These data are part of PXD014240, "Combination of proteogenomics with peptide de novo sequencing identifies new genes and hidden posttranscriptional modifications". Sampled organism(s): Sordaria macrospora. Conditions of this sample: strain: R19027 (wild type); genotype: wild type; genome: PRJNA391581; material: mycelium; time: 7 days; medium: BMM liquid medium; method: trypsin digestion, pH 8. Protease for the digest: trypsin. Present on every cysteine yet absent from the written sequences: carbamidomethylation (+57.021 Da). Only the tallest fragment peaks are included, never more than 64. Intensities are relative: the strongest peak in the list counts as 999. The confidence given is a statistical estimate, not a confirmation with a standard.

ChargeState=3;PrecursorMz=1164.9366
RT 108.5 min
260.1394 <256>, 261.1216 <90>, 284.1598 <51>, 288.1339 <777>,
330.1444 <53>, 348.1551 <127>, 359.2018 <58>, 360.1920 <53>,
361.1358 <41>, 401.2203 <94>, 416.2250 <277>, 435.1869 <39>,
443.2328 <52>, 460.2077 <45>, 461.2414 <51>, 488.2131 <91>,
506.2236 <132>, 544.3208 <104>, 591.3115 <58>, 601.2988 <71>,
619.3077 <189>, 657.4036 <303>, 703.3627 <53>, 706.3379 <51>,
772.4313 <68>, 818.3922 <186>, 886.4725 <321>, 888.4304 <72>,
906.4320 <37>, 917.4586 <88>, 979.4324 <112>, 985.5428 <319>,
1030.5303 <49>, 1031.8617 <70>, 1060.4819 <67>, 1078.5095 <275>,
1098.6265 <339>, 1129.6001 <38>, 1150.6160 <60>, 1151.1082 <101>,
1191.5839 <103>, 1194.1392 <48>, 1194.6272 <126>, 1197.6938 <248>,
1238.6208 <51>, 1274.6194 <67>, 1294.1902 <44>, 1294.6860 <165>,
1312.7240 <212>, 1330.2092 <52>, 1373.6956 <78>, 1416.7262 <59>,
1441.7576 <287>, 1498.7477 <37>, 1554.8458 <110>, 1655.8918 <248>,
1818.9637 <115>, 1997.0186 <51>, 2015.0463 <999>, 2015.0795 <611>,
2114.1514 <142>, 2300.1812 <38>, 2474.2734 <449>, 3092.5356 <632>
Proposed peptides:
- TWLPYSSALSSGEVPVYTLEDVLVNDIKGPSR (99%)
Calculated monoisotopic mass: 3491.7824 Da | Precursor mass error: +1.6 ppm | Bond coverage: 23 of 31 | Residues the ladder does not order: T1-W2, P4-Y5, S6-A8, G12-E13, P15-V16, P30-R32
Peak labels:
| m/z | ion |
|---|---|
| 260.1394 | a2 |
| 261.1216 | int(PY) |
| 288.1339 | b2 |
| 330.1444 | int(PYS-H2O) |
| 348.1551 | int(PYS) |
| 359.2018 | y3 |
| 360.1920 | int(PVY) |
| 361.1358 | int(SSGE) |
| 401.2203 | b3 |
| 416.2250 | y4 |
| 435.1869 | int(PYSS) |
| 461.2414 | int(LPYS) |
| 506.2236 | int(PYSSA) |
| 544.3208 | y5 |
| 619.3077 | int(PYSSAL) |
| 657.4036 | y6 |
| 703.3627 | int(PVYTLE) |
| 772.4313 | y7 |
| 886.4725 | y8 |
| 888.4304 | b8-H2O |
| 906.4320 | b8 |
| 985.5428 | y9 |
| 1098.6265 | y10 |
| 1150.6160 | y21++ |
| 1151.1082 | y21++ isotope |
| 1194.1392 | y22++ |
| 1197.6938 | y11 |
| 1294.1902 | y24++ |
| 1312.7240 | y12 |
| 1416.7262 | y27++ |
| 1441.7576 | y13 |
| 1554.8458 | y14 |
| 1655.8918 | y15 |
| 1818.9637 | y16 |
| 2015.0795 | y18 |
| 2114.1514 | y19 |
| 2474.2734 | y23 |